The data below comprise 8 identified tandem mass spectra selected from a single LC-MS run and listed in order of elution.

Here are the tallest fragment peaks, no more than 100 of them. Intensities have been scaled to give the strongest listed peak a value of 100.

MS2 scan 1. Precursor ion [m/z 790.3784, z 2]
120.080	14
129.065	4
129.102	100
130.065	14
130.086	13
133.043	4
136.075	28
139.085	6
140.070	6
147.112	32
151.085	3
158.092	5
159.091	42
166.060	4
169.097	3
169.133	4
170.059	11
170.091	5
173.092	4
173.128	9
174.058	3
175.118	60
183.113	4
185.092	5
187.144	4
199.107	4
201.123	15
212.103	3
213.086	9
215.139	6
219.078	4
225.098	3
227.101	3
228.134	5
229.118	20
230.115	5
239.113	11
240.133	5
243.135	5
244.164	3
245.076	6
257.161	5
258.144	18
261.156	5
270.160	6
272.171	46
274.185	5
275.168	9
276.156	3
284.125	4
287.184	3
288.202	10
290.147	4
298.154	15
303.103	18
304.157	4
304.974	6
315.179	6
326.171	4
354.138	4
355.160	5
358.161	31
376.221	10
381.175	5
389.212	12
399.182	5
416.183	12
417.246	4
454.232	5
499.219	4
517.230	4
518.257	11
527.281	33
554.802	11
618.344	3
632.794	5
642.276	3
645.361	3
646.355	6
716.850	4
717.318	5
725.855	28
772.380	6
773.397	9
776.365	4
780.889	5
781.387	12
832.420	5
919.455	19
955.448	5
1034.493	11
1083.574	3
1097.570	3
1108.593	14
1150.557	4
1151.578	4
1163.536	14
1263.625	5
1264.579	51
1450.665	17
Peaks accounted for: y1-NH3 158.092, W immonium 159.091, y1 175.118, a2 287.184, y2 290.147, b2-NH3 298.154, b2 315.179, y3 389.212, y4 518.257, y10++ 632.794, b5-H2O 642.276, y5 646.355, y11-NH3++ 717.318, parent-H2O++ 780.889, parent-H2O++ 13C 781.387, y6 832.420, y7 919.455, y8 1034.493, y9 1163.536, y10 1264.579, y11 1450.665
First choice: KWTEDSWKEVDR picked at isotope +1
Probability: 99%
Calculated mass: 1577.7474 Da
Backbone bonds with an ion: 11 of 11

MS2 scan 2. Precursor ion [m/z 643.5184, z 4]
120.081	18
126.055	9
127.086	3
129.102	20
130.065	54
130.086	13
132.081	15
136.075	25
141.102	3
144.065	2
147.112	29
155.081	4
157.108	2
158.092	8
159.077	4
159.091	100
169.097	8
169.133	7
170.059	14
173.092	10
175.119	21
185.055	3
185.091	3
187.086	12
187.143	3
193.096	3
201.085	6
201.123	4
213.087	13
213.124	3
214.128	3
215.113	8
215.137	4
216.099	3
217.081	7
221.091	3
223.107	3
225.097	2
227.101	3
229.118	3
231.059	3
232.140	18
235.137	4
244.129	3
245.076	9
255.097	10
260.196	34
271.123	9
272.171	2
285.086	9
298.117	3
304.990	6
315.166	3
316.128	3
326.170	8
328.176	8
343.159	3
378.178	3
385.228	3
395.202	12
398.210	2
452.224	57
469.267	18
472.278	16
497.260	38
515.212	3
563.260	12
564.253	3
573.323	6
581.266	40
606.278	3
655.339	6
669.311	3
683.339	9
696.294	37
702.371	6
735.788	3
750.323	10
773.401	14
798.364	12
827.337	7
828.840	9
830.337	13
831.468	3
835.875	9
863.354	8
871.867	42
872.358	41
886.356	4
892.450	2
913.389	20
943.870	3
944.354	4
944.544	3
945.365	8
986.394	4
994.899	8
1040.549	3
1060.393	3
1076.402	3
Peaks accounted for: int. GP-CO 127.086, Y immonium 136.075, int. GP 155.081, y1-H2O 157.108, y1-NH3 158.092, W immonium 159.091, y1 175.119, int. GY-CO 193.096, b2 214.128, y2-NH3 215.113, int. DE-CO 217.081, int. GY 221.091, int. DD 231.059, y2 232.140, int. DE 245.076, int. WE-H2O 298.117, int. WE 316.128, y3-NH3 378.178, y3 395.202, y4 452.224, a4 469.267, b4 497.260, y5-H2O 563.260, y5 581.266, b5 683.339, y6 696.294, y12++ 735.788, b11++ 750.323, b6 798.364, y7 827.337, y13++ 828.840, b13-NH3++ 863.354, b13++ 871.867, y14++ 886.356, b7 913.389, y15++ 943.870, b15-NH3++ 986.394, b15++ 994.899
First choice: RGPWWDDWERDQDMDEGYGR picked at isotope +2
Probability: 99%
Calculated mass: 2568.0513 Da
Backbone bonds with an ion: 14 of 19

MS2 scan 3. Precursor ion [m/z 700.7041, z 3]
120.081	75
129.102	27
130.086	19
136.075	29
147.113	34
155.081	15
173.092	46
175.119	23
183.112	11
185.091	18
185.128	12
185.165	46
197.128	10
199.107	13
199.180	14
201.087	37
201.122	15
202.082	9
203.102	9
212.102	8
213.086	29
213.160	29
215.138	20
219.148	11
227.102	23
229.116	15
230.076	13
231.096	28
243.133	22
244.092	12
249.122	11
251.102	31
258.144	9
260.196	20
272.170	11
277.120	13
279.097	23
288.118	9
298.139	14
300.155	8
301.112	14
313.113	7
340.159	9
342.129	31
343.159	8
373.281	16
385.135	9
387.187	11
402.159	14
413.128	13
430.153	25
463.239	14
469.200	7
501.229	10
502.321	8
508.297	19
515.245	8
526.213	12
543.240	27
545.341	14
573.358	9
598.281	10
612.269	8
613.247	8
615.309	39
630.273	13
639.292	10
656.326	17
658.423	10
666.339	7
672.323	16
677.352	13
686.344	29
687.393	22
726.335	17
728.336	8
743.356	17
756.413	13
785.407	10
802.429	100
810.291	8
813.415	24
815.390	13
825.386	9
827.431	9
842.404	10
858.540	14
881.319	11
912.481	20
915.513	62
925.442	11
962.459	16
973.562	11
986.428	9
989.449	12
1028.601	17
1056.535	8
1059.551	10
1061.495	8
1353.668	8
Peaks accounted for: y1-H2O 129.102, y1-NH3 130.086, y1 147.113, a2 185.165, b2 213.160, y2 260.196, int. SEA 288.118, int. EAV 300.155, int. N[Deamidated]NA 301.112, int. VEN 343.159, y3 373.281, int. SEAV 387.187, int. NSEA 402.159, int. N[Deamidated]NAE 430.153, y4 502.321, y5 573.358, b6 672.323, b7-NH3 726.335, b7 743.356, y7-NH3 785.407, y7 802.429, y8 915.513, y9 1028.601
First choice: IVENSEAVTEILN[Deamidated]NAELLK
Probability: 85%
Could also be: IVENSEAVTEILNN[Deamidated]AELLK (prob. 10%)
The fragments leave the site open.
Calculated mass: 2099.0998 Da
Precursor mass error: -4.4 ppm
Backbone bonds with an ion: 11 of 18

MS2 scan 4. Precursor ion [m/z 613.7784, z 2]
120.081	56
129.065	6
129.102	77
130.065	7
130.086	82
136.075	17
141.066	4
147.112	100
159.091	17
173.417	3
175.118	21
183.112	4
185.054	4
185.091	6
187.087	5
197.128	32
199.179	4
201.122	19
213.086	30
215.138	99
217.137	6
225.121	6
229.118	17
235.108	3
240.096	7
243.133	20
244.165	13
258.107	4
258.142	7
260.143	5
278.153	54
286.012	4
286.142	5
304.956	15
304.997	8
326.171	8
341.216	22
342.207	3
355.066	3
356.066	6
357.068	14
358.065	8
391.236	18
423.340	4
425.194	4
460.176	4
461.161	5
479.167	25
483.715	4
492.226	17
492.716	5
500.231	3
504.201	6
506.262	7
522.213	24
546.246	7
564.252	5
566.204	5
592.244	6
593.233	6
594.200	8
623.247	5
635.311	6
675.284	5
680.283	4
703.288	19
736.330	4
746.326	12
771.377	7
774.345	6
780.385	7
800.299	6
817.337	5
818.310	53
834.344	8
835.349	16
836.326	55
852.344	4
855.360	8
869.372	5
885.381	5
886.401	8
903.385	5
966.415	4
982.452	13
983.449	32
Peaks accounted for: y1-H2O 129.102, y1-NH3 130.086, y1 147.112, int. DL-CO 201.122, a2 215.138, b2-H2O 225.121, int. DL 229.118, b2 243.133, y2-H2O 260.143, y2 278.153, y3 391.236, b4-H2O 461.161, b4 479.167, y8-H2O++ 483.715, y8++ 492.716, y4 506.262, int. PD[Cation:Al]LED 594.200, y5 635.311, b6-H2O 703.288, b7-H2O 818.310, b7 836.326, y8-H2O 966.415
First choice: ELPDLEDLMK and an aluminium ion in place of three protons (+23.958 Da), position not fixed by the fragments
Probability: 90%

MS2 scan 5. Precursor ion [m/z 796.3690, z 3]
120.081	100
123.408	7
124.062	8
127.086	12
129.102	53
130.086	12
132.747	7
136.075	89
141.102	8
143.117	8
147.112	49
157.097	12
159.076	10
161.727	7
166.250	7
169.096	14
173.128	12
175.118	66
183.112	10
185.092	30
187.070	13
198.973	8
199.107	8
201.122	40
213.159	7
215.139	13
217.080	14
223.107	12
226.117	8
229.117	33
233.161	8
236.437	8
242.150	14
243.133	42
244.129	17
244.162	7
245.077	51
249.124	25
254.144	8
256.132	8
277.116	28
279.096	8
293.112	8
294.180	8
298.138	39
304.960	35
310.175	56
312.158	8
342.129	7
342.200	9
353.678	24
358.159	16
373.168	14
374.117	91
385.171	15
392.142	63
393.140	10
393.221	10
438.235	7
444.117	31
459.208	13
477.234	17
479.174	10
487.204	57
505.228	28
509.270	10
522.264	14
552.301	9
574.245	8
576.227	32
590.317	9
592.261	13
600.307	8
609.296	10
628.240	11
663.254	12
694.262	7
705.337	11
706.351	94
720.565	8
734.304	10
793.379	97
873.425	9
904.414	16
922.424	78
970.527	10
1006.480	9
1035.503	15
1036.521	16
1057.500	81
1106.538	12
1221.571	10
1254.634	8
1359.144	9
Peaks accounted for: F immonium 120.081, Y immonium 136.075, y1 175.118, a2 249.124, b2 277.116, int. PAE 298.138, int. DIL 342.200, y6++ 353.678, int. EDI 358.159, int. SPAE 385.171, b3 392.142, y3 393.221, a4 477.234, int. AEYD 479.174, b4 505.228, y4 522.264, int. PAEYD 576.227, y5-NH3 592.261, b5-H2O 600.307, y5 609.296, b6 705.337, y6 706.351, y7 793.379, b8 873.425, y8-H2O 904.414, y8 922.424, y9 1035.503, y10 1106.538, y11 1221.571
First choice: FEDILSPAEYDALESPSEAFR picked at isotope +1
Probability: 98%
Calculated mass: 2385.1012 Da
Backbone bonds with an ion: 15 of 20

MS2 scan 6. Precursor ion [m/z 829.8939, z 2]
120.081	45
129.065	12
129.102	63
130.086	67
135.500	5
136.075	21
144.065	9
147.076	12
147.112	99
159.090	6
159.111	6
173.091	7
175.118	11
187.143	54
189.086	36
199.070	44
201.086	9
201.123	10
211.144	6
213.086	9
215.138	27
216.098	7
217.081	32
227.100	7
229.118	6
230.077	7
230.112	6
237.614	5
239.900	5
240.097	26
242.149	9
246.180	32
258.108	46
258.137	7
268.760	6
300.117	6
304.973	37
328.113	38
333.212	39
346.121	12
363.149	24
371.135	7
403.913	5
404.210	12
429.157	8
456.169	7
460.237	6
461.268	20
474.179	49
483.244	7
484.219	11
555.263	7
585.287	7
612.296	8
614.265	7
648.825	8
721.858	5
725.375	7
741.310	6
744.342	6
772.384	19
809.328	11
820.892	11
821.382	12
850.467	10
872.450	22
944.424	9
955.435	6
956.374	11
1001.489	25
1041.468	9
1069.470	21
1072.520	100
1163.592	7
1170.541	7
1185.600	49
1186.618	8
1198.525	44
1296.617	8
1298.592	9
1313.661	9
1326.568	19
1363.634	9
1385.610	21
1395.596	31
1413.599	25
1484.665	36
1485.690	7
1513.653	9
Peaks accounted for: F immonium 120.081, y1-H2O 129.102, y1-NH3 130.086, y1 147.112, int. AE-CO 173.091, a2 189.086, b2-H2O 199.070, int. AE 201.086, int. QS 216.098, b2 217.081, int. EQ-CO 230.112, int. EQ-H2O 240.097, int. QI 242.149, y2 246.180, int. EQ 258.108, b3-H2O 328.113, y3 333.212, b3 346.121, b4-H2O 456.169, y4 461.268, b4 474.179, y5 612.296, y11-NH3++ 648.825, y12++ 721.858, y6 725.375, y13++ 772.384, parent-H2O++ 820.892, parent-NH3++ 821.382, y7 872.450, y8 1001.489, y9 1072.520, y10 1185.600, b10 1198.525, y11-NH3 1296.617, y11 1313.661, b11 1326.568, a12 1385.610, b12-H2O 1395.596, b12 1413.599
First choice: DTEQIAEFLEQSVK with a sodium ion in place of a proton (+21.982 Da); the site is not settled
Probability: 90%

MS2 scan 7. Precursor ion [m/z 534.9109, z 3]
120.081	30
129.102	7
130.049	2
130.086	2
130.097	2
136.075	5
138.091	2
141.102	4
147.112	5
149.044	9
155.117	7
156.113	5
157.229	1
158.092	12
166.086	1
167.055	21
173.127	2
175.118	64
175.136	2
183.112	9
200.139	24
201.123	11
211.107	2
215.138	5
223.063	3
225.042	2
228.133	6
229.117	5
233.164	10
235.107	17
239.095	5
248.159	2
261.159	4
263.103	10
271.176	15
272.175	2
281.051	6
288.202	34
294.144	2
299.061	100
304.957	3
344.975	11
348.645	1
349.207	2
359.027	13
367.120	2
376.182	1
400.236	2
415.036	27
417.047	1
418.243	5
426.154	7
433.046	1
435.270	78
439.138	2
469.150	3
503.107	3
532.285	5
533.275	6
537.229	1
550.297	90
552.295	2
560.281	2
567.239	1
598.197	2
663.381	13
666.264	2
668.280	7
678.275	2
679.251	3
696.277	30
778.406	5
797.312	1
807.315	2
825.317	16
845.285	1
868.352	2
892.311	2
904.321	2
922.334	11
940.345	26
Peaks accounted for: F immonium 120.081, y1-NH3 158.092, int. SL-CO 173.127, y1 175.118, int. SL-H2O 183.112, a2 200.139, int. SL 201.123, b2-NH3 211.107, b2 228.133, int. DL 229.117, int. FL-CO 233.164, int. DF-CO 235.107, int. FL 261.159, int. DF 263.103, y2-NH3 271.176, y2 288.202, b3 367.120, int. LDF 376.182, y3-NH3 418.243, y3 435.270, int. D[Cation:Al]SLE 469.150, y4-H2O 532.285, y4-NH3 533.275, y4 550.297, b5 567.239, y5 663.381, a6 668.280, b6-NH3 679.251, b6 696.277, y6 778.406, b7-H2O 807.315, b7 825.317, b8-H2O 922.334, b8 940.345
First choice: NLDSLEEDLDFLR and an aluminium ion in place of three protons (+23.958 Da), position not fixed by the fragments
Probability: 90%

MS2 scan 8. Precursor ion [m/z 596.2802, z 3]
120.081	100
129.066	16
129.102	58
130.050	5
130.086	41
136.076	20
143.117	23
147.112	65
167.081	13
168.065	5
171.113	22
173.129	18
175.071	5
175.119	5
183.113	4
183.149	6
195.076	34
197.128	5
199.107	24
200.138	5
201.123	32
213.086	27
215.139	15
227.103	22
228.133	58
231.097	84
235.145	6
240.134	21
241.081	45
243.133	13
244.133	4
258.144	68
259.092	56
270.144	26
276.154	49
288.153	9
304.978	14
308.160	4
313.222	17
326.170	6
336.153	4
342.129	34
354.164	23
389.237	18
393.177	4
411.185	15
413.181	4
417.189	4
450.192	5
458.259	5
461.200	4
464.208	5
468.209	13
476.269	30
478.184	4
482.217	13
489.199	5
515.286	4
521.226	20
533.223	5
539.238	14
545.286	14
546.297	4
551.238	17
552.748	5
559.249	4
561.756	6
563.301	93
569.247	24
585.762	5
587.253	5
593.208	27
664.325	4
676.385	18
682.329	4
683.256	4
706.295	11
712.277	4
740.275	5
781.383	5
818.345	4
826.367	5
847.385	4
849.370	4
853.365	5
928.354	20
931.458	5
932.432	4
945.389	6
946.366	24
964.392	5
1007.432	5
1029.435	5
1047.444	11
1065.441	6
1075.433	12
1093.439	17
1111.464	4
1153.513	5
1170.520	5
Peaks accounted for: F immonium 120.081, y1-H2O 129.102, y1-NH3 130.086, int. LG-CO 143.117, y1 147.112, int. LG 171.113, int. LS-CO 173.129, int. SS 175.071, int. LS-H2O 183.113, int. LS 201.123, int. EL-CO 215.139, int. LGG 228.133, a2 231.097, b2-H2O 241.081, int. EL 243.133, y2-H2O 258.144, b2 259.092, int. LSS-H2O 270.144, y2 276.154, int. LSS 288.153, b3-H2O 354.164, y3 389.237, b4-H2O 411.185, y4-H2O 458.259, b5-H2O 468.209, y4 476.269, y5-H2O 545.286, y5 563.301, y10-H2O++ 585.762, y6 676.385, b9-H2O 946.366, b10-H2O 1093.439, y10-H2O 1170.520
First choice: EELGGLPEDFLSSLEK, carrying an aluminium ion in place of three protons (+23.958 Da) at an undetermined site
Probability: 90%

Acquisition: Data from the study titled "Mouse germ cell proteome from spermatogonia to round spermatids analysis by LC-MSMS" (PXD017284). The analysed material came from Mus musculus. Conditions of this sample: material: male germ cells; fraction: fraction 1. The protease used was trypsin. Recorded with HCD fragmentation (instrument: Q Exactive HF).